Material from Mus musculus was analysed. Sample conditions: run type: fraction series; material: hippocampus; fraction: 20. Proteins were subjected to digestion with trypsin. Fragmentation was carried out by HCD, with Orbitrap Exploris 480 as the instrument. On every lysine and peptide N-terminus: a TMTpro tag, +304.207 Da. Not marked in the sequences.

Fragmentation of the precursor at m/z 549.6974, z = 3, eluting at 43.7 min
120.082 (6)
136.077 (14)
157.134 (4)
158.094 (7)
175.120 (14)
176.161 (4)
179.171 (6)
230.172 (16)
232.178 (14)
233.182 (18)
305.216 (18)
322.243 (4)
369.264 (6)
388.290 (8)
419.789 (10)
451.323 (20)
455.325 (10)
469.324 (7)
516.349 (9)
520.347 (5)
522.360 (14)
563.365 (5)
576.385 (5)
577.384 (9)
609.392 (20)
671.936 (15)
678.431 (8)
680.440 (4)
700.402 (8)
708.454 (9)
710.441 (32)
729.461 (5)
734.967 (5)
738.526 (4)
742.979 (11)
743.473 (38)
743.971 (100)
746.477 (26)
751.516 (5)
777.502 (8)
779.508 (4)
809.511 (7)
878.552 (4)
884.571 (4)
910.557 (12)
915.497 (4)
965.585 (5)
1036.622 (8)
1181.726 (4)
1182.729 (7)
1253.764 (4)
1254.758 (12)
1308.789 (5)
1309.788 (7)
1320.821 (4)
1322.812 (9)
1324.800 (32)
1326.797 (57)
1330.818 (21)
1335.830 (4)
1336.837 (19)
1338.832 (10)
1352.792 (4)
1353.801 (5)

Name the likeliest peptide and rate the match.
KTVTSAK
P(correct): 99%

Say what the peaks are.
  305.22 tag ion
  369.26 b1(2+)
  419.79 b2(2+)
  451.32 y1
  469.32 b3(2+)
  522.36 y2
  563.37 b5(2+)
  609.39 y3
  710.44 y4
  809.51 y5
  910.56 y6

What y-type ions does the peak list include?
y1, y2, y3, y4, y5 and y6.

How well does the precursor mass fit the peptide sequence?
theoretical_mz=549.6922; error=+9.4 ppm.

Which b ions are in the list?
b1, b2, b3 and b5.